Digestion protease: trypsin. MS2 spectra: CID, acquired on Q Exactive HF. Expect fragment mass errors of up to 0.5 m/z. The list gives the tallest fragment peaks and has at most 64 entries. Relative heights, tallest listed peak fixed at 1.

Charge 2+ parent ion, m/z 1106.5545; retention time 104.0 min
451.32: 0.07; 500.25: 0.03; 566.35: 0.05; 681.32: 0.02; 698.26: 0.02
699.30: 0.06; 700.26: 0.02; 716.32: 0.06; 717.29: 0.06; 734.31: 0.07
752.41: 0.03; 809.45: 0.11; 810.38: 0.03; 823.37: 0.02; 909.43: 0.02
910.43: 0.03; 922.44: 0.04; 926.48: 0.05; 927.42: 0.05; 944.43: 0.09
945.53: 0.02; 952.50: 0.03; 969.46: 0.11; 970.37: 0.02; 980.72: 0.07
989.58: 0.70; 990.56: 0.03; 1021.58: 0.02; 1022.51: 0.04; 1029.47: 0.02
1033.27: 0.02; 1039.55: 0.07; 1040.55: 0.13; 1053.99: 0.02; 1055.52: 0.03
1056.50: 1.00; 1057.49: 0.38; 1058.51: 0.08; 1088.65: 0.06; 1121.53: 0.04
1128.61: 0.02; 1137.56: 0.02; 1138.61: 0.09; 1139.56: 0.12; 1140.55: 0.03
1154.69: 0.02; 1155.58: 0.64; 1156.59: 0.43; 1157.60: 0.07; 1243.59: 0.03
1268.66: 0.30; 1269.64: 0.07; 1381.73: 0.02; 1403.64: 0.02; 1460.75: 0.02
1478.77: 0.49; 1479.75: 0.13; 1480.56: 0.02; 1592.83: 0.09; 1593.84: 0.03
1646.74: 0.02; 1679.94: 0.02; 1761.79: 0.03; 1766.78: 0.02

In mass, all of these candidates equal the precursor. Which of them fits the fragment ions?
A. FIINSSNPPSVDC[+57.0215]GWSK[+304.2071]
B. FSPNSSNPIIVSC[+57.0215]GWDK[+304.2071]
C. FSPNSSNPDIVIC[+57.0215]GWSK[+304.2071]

Selected: B, FSPNSSNPIIVSC[+57.0215]GWDK[+304.2071]. Matches among the b and y ions: 8 for A, 22 for B and 10 for C.

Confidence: 99%
Matched peaks:
  451.32 y1+ +K[+304.2071]
  566.35 y2+ +D
  752.41 y3+ +W
  809.45 y4+ +G
  969.46 y5+ +C[+57.0215]
  1056.50 y6+ +S
  1155.58 y7+ +V
  1268.66 y8+ +I
  1381.73 y9+ +I
  1478.77 y10+ +P
  1592.83 y11+ +N
  1679.94 y12+ +S
  989.58 y15++ +PNS
  734.31 b7+
  944.43 b9+ +PI
  1243.59 b12+ +IVS
  1403.64 b13+ +C[+57.0215]
  1646.74 b15+ +GW
  1761.79 b16+ +D
  952.50 y5-NH3+
  1137.56 y7-H2O+
  716.32 b7-H2O+
  717.29 b7-NH3+
  926.48 b9-H2O+
  927.42 b9-NH3+
  1040.55 b10-NH3+
  1138.61 b11-H2O+
  1139.56 b11-NH3+
  1128.61 a11+
  810.38 y4+ isotope
  945.53 b9+ isotope
  970.37 y5+ isotope
  1140.55 b11-NH3+ isotope
  1269.64 y8+ isotope
  1479.75 y10+ isotope
  1593.84 y11+ isotope